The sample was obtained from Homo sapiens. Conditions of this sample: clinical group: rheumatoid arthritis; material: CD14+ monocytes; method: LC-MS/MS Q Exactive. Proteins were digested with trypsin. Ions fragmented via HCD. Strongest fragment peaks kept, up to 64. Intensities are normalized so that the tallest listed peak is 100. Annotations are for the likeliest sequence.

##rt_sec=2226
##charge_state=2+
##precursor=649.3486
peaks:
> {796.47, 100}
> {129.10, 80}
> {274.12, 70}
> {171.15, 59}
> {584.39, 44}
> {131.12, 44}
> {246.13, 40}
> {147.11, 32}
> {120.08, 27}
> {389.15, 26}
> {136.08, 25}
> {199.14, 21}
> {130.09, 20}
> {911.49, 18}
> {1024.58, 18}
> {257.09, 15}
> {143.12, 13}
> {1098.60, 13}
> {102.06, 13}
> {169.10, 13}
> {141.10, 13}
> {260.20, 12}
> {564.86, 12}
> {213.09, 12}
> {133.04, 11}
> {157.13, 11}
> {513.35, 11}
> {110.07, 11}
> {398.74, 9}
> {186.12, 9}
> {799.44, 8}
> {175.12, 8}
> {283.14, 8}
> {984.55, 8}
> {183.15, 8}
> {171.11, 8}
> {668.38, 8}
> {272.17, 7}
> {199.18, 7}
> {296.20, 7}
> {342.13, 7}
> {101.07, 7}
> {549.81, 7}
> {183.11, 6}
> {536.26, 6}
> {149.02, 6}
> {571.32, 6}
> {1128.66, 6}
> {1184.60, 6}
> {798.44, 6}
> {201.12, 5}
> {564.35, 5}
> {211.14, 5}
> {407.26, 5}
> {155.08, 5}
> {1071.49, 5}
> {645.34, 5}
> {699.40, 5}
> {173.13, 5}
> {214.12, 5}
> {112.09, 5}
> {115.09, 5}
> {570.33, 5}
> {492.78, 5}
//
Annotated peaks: y1 at 147.11 | y2 at 260.20 | y4 at 513.35 | y5 at 584.39 | y7 at 796.47 | y7^2 at 398.74 | y8 at 911.49 | y9 at 1024.58 | y10 at 1184.60 | b2 at 274.12 | y1-18 at 129.10 | y1-17 at 130.09 | a2 at 246.13 | int C[Carbamidomethyl]LD at 389.15 | imm R-17 at 112.09 | imm C(cam) at 133.04
Likeliest peptide: IC[Carbamidomethyl]LDPDAPRIK (firm)
PTMs: carbamidomethylation on C2
Precursor error: -2.6 ppm
Protein: Platelet basic protein (PPBP, P02775)
Protein's organism: Homo sapiens
Measured neutral mass: 1296.683 Da